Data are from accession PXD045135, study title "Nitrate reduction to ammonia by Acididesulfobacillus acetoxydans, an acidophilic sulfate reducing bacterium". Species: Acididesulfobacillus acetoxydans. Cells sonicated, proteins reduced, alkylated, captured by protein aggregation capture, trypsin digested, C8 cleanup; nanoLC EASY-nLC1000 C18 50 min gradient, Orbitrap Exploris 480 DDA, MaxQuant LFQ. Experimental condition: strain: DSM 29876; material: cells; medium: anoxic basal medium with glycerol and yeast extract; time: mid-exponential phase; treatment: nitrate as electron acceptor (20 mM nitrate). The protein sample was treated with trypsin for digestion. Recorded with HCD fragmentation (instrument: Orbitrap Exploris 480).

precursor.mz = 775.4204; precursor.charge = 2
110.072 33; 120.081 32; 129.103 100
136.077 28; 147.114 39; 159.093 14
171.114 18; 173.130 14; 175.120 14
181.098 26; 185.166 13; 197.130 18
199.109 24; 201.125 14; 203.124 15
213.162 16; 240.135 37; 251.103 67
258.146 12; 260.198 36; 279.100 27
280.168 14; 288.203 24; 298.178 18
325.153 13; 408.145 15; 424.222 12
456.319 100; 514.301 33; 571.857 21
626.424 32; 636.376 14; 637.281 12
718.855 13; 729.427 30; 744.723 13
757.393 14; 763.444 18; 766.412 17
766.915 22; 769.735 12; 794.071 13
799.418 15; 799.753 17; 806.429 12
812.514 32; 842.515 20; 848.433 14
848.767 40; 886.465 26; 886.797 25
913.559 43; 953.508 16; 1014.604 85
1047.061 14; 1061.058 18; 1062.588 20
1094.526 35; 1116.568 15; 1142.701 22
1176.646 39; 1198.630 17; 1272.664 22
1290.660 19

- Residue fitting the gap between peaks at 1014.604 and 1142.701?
  The residue mass of lysine (K) is 128.095, which matches the gap of 128.097.

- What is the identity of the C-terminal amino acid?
  Lysine, written K.

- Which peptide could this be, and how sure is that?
  DYEKTTWGLPVIK (99%)

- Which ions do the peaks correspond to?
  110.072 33 unassigned; 120.081 32 unassigned; 129.103 100 y(1)-H2O+
136.077 28 Y immonium; 147.114 39 y(1)+; 159.093 14 W immonium
171.114 18 int. GL; 173.130 14 unassigned; 175.120 14 unassigned
181.098 26 unassigned; 185.166 13 int. VI-CO; 197.130 18 int. PV
199.109 24 unassigned; 201.125 14 unassigned; 203.124 15 unassigned
213.162 16 int. VI; 240.135 37 int. EK-H2O; 251.103 67 a(2)+
258.146 12 int. EK; 260.198 36 y(2)+; 279.100 27 b(2)+
280.168 14 unassigned; 288.203 24 unassigned; 298.178 18 unassigned
325.153 13 unassigned; 408.145 15 b(3)+; 424.222 12 unassigned
456.319 100 y(4)+; 514.301 33 unassigned; 571.857 21 y(10)++
626.424 32 y(6)+; 636.376 14 y(11)++; 637.281 12 b(5)+
718.855 13 unassigned; 729.427 30 unassigned; 744.723 13 unassigned
757.393 14 unassigned; 763.444 18 unassigned; 766.412 17 prec-H2O++
766.915 22 prec-NH3++; 769.735 12 unassigned; 794.071 13 unassigned
799.418 15 unassigned; 799.753 17 unassigned; 806.429 12 unassigned
812.514 32 y(7)+; 842.515 20 unassigned; 848.433 14 unassigned
848.767 40 unassigned; 886.465 26 unassigned; 886.797 25 unassigned
913.559 43 y(8)+; 953.508 16 unassigned; 1014.604 85 y(9)+
1047.061 14 unassigned; 1061.058 18 unassigned; 1062.588 20 unassigned
1094.526 35 b(9)+; 1116.568 15 unassigned; 1142.701 22 y(10)+
1176.646 39 unassigned; 1198.630 17 unassigned; 1272.664 22 unassigned
1290.660 19 b(11)+
Looks chimeric with: GSPTVLFFQSGHEVGQHLNGYISKPEIR [z=4] - y(1)+ = 175.120, y(2)+ = 288.203, y(4)+ = 514.301, y(6)+ = 729.427, y(7)+ = 842.515, y(10)+ = 1176.646